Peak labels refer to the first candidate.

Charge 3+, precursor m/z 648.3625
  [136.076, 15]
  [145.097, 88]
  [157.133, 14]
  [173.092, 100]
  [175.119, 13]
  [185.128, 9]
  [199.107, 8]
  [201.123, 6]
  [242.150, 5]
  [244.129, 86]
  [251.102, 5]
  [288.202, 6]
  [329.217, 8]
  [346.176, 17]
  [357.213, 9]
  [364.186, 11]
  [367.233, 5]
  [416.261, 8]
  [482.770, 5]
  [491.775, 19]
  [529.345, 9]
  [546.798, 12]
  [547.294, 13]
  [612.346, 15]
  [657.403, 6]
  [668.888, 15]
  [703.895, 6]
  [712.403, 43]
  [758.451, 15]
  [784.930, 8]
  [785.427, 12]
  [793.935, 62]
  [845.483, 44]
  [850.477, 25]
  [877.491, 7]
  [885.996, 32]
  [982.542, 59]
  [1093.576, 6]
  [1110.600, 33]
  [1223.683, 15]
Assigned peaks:
175.119  y1
288.202  y2
416.261  y3
529.345  y4
657.403  y5
758.451  y6
845.483  y7
982.542  y8
491.775  y8++
1110.600  y9
1223.683  y10
612.346  y10++
668.888  y11++
712.403  y12++
793.935  y13++
850.477  y14++
885.996  y15++
173.092  b2
244.129  b3
357.213  b4
482.770  y8-H2O++
1093.576  y9-NH3
546.798  y9-H2O++
547.294  y9-NH3++
703.895  y12-NH3++
784.930  y13-H2O++
785.427  y13-NH3++
145.097  a2
329.217  a4
157.133  internal AL-CO
185.128  internal AL
201.123  internal SL
242.150  internal LQ
251.102  internal YS
346.176  internal LYS-H2O
364.186  internal LYS
136.076  imm Y
Ranked matches:
  TAALYSLLQHSTQLQIR (99%)
PTMs: none
Calculated monoisotopic mass: 1942.0636 Da
Error: +1.1 ppm
Intensity explained: 98%
Bonds covered: 15 of 16
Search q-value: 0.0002
Protein match: RNA-binding protein VTS1 (A0A0F7STQ6)
Location: 173-189
Precursor neutral mass: 1942.066 Da
Order not fixed by the main ion series: T1-A2

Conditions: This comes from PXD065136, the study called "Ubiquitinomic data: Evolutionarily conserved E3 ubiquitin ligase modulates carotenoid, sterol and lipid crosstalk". Sample origin: Phaffia rhodozyma. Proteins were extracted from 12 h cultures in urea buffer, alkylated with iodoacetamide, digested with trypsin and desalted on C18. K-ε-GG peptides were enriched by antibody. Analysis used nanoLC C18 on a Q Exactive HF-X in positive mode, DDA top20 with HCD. Experimental condition: strain: CBS 6938; material: cells; time: 12 h culture; extract: K-ε-GG ubiquitin remnant peptide enrichment. The digest was prepared with trypsin. Acquisition details: instrument Q Exactive HF-X, fragmentation HCD.